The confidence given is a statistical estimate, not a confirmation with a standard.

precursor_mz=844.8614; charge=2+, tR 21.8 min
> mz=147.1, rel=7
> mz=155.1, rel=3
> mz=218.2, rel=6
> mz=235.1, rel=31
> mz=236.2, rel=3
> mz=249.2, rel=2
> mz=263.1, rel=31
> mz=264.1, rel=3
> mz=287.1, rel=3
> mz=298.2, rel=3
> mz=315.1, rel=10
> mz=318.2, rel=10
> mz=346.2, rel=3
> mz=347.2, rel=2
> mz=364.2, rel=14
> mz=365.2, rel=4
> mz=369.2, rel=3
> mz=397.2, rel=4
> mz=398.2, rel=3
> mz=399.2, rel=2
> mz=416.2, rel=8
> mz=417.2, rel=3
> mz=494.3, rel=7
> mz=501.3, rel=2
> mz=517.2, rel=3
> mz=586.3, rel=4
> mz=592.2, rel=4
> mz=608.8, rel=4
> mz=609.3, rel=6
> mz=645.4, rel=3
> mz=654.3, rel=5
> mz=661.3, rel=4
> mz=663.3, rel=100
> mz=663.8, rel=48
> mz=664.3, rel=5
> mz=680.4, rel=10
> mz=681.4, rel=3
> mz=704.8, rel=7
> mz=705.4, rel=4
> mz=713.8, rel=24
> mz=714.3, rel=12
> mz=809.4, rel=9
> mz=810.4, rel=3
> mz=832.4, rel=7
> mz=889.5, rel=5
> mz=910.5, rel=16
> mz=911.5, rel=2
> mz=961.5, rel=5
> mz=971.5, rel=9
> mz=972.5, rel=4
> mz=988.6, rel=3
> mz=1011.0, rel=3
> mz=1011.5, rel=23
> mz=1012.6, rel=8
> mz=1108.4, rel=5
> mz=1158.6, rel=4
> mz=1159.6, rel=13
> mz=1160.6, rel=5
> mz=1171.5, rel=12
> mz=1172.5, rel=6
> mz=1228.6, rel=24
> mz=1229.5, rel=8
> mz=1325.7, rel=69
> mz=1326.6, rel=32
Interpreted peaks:
147.1: y1
218.2: y2
365.2: y3
494.3: y4
609.3: y5
680.4: y6
809.4: y7
910.5: y8
1011.5: y9
1171.5: y10
586.3: y10²⁺
1228.6: y11
1325.7: y12
713.8: y13²⁺
263.1: b2
364.2: b3
592.2: y5-NH3
346.2: b3-H2O
501.3: b5-NH3
661.3: b6-NH3
235.1: a2
663.3: y12²⁺ or y6-NH3
681.4: y6 13C
810.4: y7 13C
911.5: y8 13C
1012.6: y9 13C
1172.5: y10 13C
1229.5: y11 13C
1326.6: y12 13C
Suggested sequence: DFTPGC[Carbamidomethyl]TTEADEFAK
Certainty: 0.99
Other contenders: none found
Elemental formula: C72H105N17O28S; Calculated monoisotopic mass: 1687.7036 Da; Intensity explained: 69%; Bonds covered: 13 of 14; Species: Nitrosopumilus maritimus; Neutral mass: 1687.708 Da; Residues whose order the peaks leave open: D1-F2

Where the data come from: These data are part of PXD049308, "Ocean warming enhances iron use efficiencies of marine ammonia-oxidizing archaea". Species: Nitrosopumilus maritimus SCM1. Digestion of the proteins employed trypsin. The mass spectrometer was Orbitrap Fusion. Low-resolution MS/MS; allow 0.5 m/z on fragment masses.